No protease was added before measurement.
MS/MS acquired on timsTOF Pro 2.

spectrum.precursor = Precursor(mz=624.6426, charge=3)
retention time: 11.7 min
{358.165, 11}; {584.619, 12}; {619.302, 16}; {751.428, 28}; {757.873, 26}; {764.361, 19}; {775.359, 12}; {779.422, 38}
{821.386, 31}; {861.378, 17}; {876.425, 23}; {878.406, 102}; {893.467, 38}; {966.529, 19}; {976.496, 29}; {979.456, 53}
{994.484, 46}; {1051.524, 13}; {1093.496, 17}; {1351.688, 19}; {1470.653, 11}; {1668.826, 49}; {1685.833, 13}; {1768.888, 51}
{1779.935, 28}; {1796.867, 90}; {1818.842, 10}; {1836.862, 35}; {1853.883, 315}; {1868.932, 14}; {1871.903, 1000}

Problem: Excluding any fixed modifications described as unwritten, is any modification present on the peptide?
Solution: Nope.

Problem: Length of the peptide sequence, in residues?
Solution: 18 amino acid residues.

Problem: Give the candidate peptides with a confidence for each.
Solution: RPKPGGWNTGGSRYPGQG (confident)

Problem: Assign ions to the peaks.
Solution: 358.165 (y4), 764.361 (y7), 821.386 (y8), 878.406 (y9), 979.456 (y10), 1093.496 (y11), 779.422 (b7), 893.467 (b8), 1051.524 (b10), 1351.688 (b13), 757.873 (b14^2+), 1668.826 (b16), 1796.867 (b17), 861.378 (y9-17), 876.425 (b8-17), 976.496 (b9-18), 751.428 (a7), 1768.888 (a17), 1871.903 (prec)

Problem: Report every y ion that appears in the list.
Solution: y4, y7, y8, y9, y10 and y11.